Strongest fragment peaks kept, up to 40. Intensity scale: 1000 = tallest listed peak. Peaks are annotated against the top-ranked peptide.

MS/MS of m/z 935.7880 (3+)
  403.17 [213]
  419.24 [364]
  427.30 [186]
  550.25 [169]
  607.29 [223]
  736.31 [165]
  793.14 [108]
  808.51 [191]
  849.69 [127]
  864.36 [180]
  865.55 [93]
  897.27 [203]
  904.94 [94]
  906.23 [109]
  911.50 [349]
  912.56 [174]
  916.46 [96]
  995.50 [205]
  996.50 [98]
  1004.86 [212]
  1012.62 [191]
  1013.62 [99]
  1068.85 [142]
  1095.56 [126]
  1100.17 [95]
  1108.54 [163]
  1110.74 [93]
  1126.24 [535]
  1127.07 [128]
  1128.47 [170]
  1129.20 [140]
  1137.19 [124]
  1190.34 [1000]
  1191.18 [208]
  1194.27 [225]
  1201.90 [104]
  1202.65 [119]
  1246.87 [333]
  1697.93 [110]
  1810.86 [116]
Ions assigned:
y3: 419.24
y4: 550.25
y5: 607.29
y6: 736.31
y7: 864.36
y9: 1108.54
y17²⁺: 1004.86
y18²⁺: 1068.85
y19²⁺: 1126.24
y20²⁺: 1190.34
y21²⁺: 1246.87
b4: 427.30
b8: 911.50
b9: 1012.62
b14²⁺: 793.14
b15: 1697.93
b15²⁺: 849.69
b16: 1810.86
b16²⁺: 906.23
b19²⁺: 1100.17
b20²⁺: 1128.47
b21²⁺: 1194.27
b10-H2O: 1095.56
b16-H2O²⁺ or y15²⁺: 897.27
y8 or b9-NH3: 995.50
y7 M+1: 865.55
b8 M+1: 912.56
b9 M+1: 1013.62
Candidates, best first:
#1 (ac)-ASLLQDQLTTDQDLLLMQEGMPM(ox)R (80%)
#2 (ac)-ASLLQDQLTTDQDLLLMQEGM(ox)PMR (20%)
Same sequence; the site is what is uncertain.
Precursor neutral mass: 2804.342 Da

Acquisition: Sample organism: Homo sapiens. The sample: material: retina (macular punch inferior to fovea); mixed in multiplex: post-mortem interval 12 h and 18 h, 7 donors; fraction: high pH fraction 20% acetonitrile. Cleaved with trypsin. Acquisition: CID on Orbitrap Eclipse. Low-resolution MS/MS; allow 0.5 m/z on fragment masses.